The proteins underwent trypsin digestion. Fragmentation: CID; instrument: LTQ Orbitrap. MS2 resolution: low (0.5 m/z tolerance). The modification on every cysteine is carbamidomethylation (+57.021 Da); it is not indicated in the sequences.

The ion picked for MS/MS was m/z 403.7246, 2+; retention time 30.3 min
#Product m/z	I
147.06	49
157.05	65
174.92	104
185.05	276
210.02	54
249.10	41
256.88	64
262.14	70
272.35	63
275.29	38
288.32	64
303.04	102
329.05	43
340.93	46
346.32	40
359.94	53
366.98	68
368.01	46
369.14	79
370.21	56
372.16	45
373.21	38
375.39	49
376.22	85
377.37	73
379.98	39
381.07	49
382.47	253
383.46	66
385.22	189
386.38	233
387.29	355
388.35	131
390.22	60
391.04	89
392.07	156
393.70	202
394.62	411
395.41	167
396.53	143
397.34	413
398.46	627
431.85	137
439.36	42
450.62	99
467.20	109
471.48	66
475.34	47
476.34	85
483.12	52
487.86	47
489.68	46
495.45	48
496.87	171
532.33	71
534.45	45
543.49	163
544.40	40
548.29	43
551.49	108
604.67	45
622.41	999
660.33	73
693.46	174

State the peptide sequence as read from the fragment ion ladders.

The neutral mass calculated from the precursor m/z 403.7246 and charge 2+ is 805.435 Da.

For the y series, read from the C-terminus and start from water plus a proton (19.018):
y1 147.06: +128.04 = K/Q
y2 275.29: +128.23 = K/Q
y4 551.49: +276.20 = a gap consistent with E + F, or E + M(+15.99), or L/I + Y
y5 622.41: +70.92 = A
y6 693.46: +71.05 = A
What is left from the last y ion to MH+: 112.98 = L/I

From a start of one proton (1.007), the b ions read from the N-terminal end:
b2 185.05: +184.04 = a gap consistent with A + L/I, or P + S
b4 385.22: +200.17 = a gap consistent with A + E, or L/I + S, or T + V
b5 532.33: +147.11 = F
b6 660.33: +128.00 = K/Q
MH+ - H2O - last b ion: 128.10 = K/Q

Between the cleavages of b 385.22 and y 551.49, by the precursor mass: 129.26 = E

The peptide matched here is LAAEFQK; its mass is calculated as 805.433 Da. Telling L from I or K from Q takes more than these masses.

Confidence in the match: 99%
Annotation: y1 147.06; b2 185.05; y2 275.29; b4 385.22; precursor-H2O 2+ 394.62; b5 532.33; y4 551.49; y5 622.41; b6 660.33; y6 693.46